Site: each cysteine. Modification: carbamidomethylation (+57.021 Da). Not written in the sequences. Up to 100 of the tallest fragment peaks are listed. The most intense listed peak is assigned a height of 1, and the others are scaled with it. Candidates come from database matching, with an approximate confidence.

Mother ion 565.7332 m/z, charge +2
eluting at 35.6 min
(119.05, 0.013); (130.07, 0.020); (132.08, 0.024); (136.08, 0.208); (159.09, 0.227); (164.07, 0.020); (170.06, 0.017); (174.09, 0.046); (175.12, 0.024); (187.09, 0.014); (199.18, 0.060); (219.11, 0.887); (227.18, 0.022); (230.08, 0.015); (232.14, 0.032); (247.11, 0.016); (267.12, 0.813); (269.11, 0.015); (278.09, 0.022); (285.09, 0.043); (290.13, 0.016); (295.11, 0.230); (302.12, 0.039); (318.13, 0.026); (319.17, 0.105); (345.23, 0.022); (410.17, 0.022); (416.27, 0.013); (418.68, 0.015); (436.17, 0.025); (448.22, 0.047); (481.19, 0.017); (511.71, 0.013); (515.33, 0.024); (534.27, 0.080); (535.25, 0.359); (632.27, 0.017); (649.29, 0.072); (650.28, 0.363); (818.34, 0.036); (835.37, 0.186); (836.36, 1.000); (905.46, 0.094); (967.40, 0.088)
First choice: YMWDSQ[+0.9840]SGR (confidence 99%)
Formula: C48H67N13O17S | Calculated monoisotopic mass: 1129.4499 Da | Bonds covered: 8 of 8 | Protein: mRNA turnover protein 4 homolog (MRTO4, Q9UKD2) | Order taken from the database: none
Annotation: 136.08 imm Y, 159.09 imm W, 175.12 y1, 232.14 y2, 267.12 a2, 290.13 int MW-CO, 295.11 b2, 302.12 int WD, 318.13 int MW, 319.17 y3, 410.17 y7-NH3++, 418.68 y7++, 448.22 y4, 481.19 b3, 535.25 y5, 632.27 y6-H2O, 650.28 y6, 818.34 y7-H2O, 836.36 y7, 967.40 y8

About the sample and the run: Sample origin: Homo sapiens. Cleavage enzyme: trypsin. Frag. method: HCD.